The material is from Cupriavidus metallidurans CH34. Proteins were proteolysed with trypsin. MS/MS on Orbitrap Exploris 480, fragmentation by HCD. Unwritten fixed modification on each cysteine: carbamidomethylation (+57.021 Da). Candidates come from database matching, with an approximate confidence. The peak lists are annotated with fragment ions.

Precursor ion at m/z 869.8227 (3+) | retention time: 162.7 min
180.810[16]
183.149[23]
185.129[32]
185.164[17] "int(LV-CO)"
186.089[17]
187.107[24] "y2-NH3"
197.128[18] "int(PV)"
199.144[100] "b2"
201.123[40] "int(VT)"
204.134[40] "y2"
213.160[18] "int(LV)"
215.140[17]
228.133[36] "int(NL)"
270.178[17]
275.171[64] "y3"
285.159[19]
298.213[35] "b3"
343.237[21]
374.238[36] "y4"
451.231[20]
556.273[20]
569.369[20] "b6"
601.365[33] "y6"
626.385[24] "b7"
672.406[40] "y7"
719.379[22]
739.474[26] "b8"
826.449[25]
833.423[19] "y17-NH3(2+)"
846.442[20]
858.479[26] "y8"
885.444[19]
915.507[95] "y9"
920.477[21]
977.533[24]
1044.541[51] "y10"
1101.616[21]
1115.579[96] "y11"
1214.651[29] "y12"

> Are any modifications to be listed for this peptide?
Modifications to report: none.

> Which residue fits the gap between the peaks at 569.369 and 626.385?
The residue mass of glycine (G) is 57.021, which matches the gap of 57.016.

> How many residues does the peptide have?
The peptide is 27 residues long.

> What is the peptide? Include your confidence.
VVVTGLGLVSPVGNTVAEGWANLVAGK
Confidence in the match: near certain, 99%